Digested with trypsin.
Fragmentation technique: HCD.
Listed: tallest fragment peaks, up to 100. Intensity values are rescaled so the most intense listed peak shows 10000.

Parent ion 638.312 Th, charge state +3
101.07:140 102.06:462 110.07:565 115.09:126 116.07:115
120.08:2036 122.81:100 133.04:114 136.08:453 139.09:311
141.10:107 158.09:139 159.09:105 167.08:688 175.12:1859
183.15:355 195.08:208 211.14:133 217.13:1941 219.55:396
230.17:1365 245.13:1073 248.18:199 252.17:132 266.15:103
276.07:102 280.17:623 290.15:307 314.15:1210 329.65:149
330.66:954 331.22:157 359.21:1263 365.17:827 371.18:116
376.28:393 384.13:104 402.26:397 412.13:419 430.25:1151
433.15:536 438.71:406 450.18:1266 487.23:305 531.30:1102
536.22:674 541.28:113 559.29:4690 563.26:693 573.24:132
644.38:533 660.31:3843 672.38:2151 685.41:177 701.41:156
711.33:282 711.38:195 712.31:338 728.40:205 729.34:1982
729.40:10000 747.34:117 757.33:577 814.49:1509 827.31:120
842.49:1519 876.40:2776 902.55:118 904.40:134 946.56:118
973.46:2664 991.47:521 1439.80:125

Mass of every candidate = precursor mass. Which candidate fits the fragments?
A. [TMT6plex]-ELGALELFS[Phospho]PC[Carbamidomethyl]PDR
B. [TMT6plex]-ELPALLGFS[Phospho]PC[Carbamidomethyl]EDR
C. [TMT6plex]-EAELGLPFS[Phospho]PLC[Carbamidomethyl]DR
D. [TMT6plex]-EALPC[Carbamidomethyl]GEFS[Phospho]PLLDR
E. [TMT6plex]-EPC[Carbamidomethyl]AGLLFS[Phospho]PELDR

The answer is C, [TMT6plex]-EAELGLPFS[Phospho]PLC[Carbamidomethyl]DR. Tally of matched b and y ions: 5 for A, 3 for B, 14 for C, 4 for D and 4 for E.

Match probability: 0.99
Ions assigned: 175.12 y1+, 290.15 y2+, 450.18 y3+, 563.26 y4+, 660.31 y5+, 330.66 y5++, 827.31 y6+, 536.22 y8++, 359.21 b1+, 430.25 b2+, 559.29 b3+, 672.38 b4+, 729.40 b5+, 842.49 b6+, 158.09 y1-NH3+, 433.15 y3-NH3+, 729.34 y6-H3PO4+, 365.17 y6-H3PO4++, 876.40 y7-H3PO4+, 438.71 y7-H3PO4++, 973.46 y8-H3PO4+, 487.23 y8-H3PO4++, 541.28 b3-H2O+, 711.38 b5-H2O+, 331.22 a1+, 402.26 a2+, 531.30 a3+, 644.38 a4+, 701.41 a5+, 814.49 a6+, 183.15 int LP-CO, 211.14 int LP, 217.13 int PF-CO, 245.13 int PF, 276.07 int C[Carbamidomethyl]D, 371.18 int PLC[Carbamidomethyl], 412.13 int PFS[Phospho], 102.06 E immonium, 120.08 F immonium, 133.04 C(cam) immonium, 230.17 intact tag